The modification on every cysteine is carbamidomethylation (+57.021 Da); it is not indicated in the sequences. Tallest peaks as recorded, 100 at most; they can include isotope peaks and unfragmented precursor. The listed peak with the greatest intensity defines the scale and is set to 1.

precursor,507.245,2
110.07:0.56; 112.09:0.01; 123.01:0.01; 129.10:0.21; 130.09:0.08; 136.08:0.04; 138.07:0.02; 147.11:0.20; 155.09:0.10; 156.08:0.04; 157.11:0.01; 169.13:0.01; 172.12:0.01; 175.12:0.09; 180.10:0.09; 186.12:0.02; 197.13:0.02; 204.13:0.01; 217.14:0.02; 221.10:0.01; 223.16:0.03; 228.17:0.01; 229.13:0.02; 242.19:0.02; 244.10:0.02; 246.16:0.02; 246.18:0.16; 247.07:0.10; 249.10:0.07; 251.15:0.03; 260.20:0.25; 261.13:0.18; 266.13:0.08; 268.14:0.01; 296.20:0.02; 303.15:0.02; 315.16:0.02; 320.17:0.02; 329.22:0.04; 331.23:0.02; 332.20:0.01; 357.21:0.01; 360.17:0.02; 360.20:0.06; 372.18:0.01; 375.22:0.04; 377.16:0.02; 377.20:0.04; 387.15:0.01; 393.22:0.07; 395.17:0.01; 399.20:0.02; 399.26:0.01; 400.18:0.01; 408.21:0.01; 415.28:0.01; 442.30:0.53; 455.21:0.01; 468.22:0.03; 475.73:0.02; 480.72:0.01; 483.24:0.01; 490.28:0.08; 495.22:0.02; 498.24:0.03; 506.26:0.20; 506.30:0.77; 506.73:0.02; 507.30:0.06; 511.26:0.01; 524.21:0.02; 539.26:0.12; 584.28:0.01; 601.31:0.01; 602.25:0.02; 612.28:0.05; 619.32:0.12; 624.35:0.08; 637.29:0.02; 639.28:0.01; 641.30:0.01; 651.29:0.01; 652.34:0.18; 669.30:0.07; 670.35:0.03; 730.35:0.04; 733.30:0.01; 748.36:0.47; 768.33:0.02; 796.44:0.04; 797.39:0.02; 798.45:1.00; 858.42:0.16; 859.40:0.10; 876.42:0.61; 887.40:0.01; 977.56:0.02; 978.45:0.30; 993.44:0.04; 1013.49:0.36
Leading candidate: HQEEIMAR (confidence 0.99)
PTMs: none
Elemental formula: C41H68N14O14S
Bond coverage: 7 of 7
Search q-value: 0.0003
Observed mass: 1012.475 Da
Peak labels: 876.42 -> y7+, 110.07 -> imm(H), 748.36 -> y6+, 1013.49 -> p+, 858.42 -> y7-H2O+, 619.32 -> y5+, 859.40 -> y7-NH3+, 175.12 -> y1+, 490.28 -> y4+, 266.13 -> b2+, 249.10 -> b2-NH3+, 377.20 -> y3+, 730.35 -> y6-H2O+, 498.24 -> p-H2O++, 246.16 -> y2+, 637.29 -> b5+, 360.17 -> y3-NH3+, 524.21 -> b4+, 377.16 -> b3-H2O+, 768.33 -> b6+, 229.13 -> y2-NH3+, 601.31 -> y5-H2O+, 387.15 -> internal QEE, 372.18 -> internal EEI, 395.17 -> b3+, 112.09 -> imm(R-NH3), 157.11 -> y1-H2O+

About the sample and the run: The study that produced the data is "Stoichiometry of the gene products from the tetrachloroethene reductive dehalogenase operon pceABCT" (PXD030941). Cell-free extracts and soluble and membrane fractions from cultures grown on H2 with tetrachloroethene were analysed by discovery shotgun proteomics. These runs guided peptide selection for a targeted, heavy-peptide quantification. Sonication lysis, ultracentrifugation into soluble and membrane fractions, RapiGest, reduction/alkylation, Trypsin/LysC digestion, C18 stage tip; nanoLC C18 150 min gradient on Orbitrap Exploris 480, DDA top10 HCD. Proteins were digested with trypsin. Spectrometer: Orbitrap Exploris 480.